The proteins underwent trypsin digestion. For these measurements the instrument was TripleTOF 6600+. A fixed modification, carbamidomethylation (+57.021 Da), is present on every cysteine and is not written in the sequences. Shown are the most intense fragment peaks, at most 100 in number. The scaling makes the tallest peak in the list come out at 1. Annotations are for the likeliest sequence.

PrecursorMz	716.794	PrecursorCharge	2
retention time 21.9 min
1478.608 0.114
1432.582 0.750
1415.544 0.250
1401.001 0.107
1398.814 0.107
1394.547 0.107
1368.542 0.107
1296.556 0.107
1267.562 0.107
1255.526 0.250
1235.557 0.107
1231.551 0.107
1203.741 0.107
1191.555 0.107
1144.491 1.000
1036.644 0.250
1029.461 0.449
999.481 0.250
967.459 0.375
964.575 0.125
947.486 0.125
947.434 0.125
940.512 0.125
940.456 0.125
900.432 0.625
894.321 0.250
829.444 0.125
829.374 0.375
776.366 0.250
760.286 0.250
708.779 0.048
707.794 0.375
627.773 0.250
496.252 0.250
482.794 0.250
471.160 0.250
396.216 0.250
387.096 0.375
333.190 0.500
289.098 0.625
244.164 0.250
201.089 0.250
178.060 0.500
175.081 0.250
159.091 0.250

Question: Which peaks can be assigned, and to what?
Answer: 333.190: y(2) | 496.252: y(3) | 829.374: y(6) | 900.432: y(7) | 1029.461: y(8) | 1144.491: y(9) | 289.098: b(2) | 1255.526: y(10)-NH3 | 627.773: y(10)-H2O(2+) | 387.096: b(3)-NH3 | 707.794: precursor-H2O(2+) | 1432.582: precursor | 159.091: Imm-W

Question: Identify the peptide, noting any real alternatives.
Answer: CQDEADAFYWK (prob. 99%)

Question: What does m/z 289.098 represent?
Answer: Peak at m/z 289.098, assigned b(2): the first 2 residues (CQ), charge 1+.

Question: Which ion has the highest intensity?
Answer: Ion y(9) is the peak at m/z 1144.491: the last 9 residues (DEADAFYWK), charge 1+.

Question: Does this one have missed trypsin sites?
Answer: None present.